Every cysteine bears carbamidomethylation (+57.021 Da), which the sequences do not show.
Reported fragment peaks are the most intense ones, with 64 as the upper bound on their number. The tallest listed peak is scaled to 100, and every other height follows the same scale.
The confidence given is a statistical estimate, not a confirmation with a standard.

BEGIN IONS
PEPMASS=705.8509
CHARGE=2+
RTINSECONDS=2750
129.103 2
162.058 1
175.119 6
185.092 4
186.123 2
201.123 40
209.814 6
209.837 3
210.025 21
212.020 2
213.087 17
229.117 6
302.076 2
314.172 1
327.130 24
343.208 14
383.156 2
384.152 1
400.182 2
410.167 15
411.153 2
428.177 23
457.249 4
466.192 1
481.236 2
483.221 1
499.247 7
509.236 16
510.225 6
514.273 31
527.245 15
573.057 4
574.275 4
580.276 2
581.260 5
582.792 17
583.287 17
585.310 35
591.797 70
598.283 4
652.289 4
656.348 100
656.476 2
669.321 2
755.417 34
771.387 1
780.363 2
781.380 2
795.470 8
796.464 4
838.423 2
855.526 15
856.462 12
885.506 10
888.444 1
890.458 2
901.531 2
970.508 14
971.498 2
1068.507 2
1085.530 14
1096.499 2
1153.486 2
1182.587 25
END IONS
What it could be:
1. DIPDNTVAAGNPAR [confident]
Formula: C58H95N19O22
Theoretical neutral mass: 1409.6899 Da
Precursor error: -1.9 ppm
Cleavages seen: 11 of 13
Stretches of unproven order: D1-I2, P12-A13
Identified fragments:
mz,ion
175.119,y1
185.092,int PD-CO
201.123,a2
213.087,int PD
229.117,b2
327.130,int PDN
343.208,y3
428.177,int PDNT
457.249,y4
514.273,y5
527.245,int PDNTV
582.792,y12-H2O 2+
583.287,y12-NH3 2+
585.310,y6
591.797,y12 2+
598.283,int PDNTVA
656.348,y7
755.417,y8
856.462,y9
970.508,y10
1068.507,b11
1085.530,y11
1182.587,y12

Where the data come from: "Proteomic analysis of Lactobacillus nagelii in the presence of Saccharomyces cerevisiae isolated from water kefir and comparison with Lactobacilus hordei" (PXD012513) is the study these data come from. Sample details: organism: Liquorilactobacillus hordei; strain: TMW 1.1822; material: whole culture cells; treatment: none (single culture); time: 10 hour; medium: water kefir medium. Digestion protease: trypsin. The spectra come from Q Exactive HF, and fragmentation was by HCD.